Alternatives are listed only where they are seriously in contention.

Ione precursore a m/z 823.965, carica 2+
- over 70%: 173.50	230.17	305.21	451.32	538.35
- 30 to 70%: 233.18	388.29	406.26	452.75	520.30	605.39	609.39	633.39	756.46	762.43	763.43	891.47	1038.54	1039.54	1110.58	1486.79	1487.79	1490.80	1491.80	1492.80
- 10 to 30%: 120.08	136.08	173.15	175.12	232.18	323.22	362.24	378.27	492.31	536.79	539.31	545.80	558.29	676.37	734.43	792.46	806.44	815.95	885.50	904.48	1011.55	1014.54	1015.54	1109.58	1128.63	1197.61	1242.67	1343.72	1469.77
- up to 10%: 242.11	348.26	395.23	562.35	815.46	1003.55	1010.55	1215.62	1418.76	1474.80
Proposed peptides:
1. [TMTpro]-TNLEEFASK[TMTpro] (prob. 0.99)
Monoisotopic mass: 1645.9172 Da | Intensity explained: 43% | Cleavages seen: 8 of 8 | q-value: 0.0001 | Protein match: Vacuolar-sorting protein SNF8 (Snf8, Q5RK19) | Organism: Rattus norvegicus | Measured neutral mass: 1645.915 Da
Peaks accounted for:
* 120.08 = F immonium
* 305.21 = tag ion
* 378.27 = a1+
* 406.26 = b1+
* 451.32 = y1+
* 492.31 = a2+
* 520.30 = b2+
* 538.35 = y2+
* 605.39 = a3+
* 609.39 = y3+
* 633.39 = b3+
* 734.43 = a4+
* 756.46 = y4+
* 762.43 = b4+
* 815.46 = parent-NH3++
* 815.95 = parent-NH3++ isotope
* 885.50 = y5+
* 891.47 = b5+
* 1010.55 = a6+
* 1014.54 = y6+
* 1038.54 = b6+
* 1109.58 = b7+

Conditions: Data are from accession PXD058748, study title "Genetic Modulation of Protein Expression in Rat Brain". The sample originates from Rattus norvegicus. Recorded for this sample: material: whole brain. enzyme=trypsin. These are HCD spectra acquired on Orbitrap Fusion.